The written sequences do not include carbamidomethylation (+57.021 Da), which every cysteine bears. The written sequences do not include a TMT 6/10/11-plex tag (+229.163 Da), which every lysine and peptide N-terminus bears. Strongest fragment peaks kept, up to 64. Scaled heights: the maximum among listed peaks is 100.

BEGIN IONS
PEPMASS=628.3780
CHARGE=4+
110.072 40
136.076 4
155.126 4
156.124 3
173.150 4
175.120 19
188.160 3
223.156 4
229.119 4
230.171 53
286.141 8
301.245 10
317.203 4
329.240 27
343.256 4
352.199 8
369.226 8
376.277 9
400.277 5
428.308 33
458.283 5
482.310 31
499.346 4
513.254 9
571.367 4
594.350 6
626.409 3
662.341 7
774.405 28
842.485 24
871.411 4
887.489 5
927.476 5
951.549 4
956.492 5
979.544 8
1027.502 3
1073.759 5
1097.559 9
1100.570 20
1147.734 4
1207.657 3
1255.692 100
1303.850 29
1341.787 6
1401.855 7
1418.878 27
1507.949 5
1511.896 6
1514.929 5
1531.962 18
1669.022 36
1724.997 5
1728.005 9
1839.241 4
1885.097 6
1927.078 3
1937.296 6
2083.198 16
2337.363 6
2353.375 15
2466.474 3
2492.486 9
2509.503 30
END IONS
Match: VVPTTDHIDTEKLKAR (confident, 99%)
PTMs: only the fixed ones
Chemical formula: C103[13C]12H195N26[15N]3O32
Monoisotopic mass: 2509.4837 Da
Mass error: -0.3 ppm
Bond coverage: 9 of 15
Residues the ladder does not order: P3-T4, T5-D6, T10-E11, K12-A15
Peak labels: Imm-H at 110.072 | y1 at 175.120 | cleaved tag at 230.171 | a1 at 301.245 | b1 at 329.240 | b2 at 428.308 | b4 at 626.409 | b6 at 842.485 | a7 at 951.549 | b7 at 979.544 | y5 at 1073.759 | b9 at 1207.657 | y7 at 1303.850 | y8-NH3 at 1401.855 | y8 at 1418.878 | y9-NH3 at 1514.929 | y9 at 1531.962 | y10 at 1669.022 | y12 at 1885.097 | y14 at 2083.198

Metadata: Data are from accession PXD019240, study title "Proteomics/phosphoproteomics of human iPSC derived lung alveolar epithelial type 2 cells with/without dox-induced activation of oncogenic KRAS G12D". Taxon: Homo sapiens. Experimental condition: strain: iPSC line with NKX2-1 GFP and SFTPC tdTomato reporters; material: iPSC-derived alveolar epithelial type 2 cells; genotype: doxycycline-inducible KRAS G12D in AAVS1; extract: whole proteome; tmt mix: doxycycline vs vehicle. Proteolytic enzyme: trypsin. These spectra were measured on Q Exactive HF-X. Multiply charged fragments may be listed at their singly charged m/z, since the data were charge-deconvoluted.